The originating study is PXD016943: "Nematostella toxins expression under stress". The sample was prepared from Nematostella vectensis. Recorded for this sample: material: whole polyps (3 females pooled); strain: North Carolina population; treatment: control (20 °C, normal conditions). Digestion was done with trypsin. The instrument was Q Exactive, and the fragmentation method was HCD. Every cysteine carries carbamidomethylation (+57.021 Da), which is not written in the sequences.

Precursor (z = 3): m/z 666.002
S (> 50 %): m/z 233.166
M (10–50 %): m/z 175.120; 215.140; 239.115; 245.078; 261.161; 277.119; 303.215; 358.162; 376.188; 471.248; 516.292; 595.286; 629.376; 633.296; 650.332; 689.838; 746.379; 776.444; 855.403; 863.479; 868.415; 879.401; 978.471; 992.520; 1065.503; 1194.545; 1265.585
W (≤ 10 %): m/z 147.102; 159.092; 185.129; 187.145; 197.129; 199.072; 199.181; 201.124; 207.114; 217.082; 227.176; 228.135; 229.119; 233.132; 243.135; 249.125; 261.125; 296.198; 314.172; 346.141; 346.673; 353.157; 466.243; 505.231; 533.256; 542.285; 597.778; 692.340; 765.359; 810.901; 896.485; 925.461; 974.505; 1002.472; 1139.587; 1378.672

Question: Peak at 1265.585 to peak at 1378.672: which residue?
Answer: A difference of 113.087 is observed; it matches leucine or isoleucine (L/I), residue mass 113.084.

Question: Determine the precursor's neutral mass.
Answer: The value is 1994.984 Da, the product of (m/z − 1.00728) and 3.

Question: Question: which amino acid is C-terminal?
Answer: The residue is arginine (R).

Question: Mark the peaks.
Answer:
175.120 → y1 +R
303.215 → y2 +K
650.332 → y5 +MTD
765.359 → y6 +D
879.401 → y7 +N
978.471 → y8 +V
1065.503 → y9 +S
533.256 → y9++
1194.545 → y10 +E
597.778 → y10++
1265.585 → y11 +A
633.296 → y11++
1378.672 → y12 +L
689.838 → y12++
746.379 → y13++ +L
810.901 → y14++ +E
868.415 → y15++ +D
261.161 → b2 +FL
376.188 → b3 +D
505.231 → b4 +E
233.166 → a2
185.129 → int. LA
199.072 → int. ES-H2O
199.181 → int. LL-CO
201.124 → int. LD-CO
215.140 → int. EL-CO
217.082 → int. ES
227.176 → int. LL
229.119 → int. LD
243.135 → int. EL
245.078 → int. DE
314.172 → int. LAE
358.162 → int. LDE
471.248 → int. LDEL

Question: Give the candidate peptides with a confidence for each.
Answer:
#1 FLDELLAESVNDMTDKR	confident

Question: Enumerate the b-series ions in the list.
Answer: b2, b3 and b4.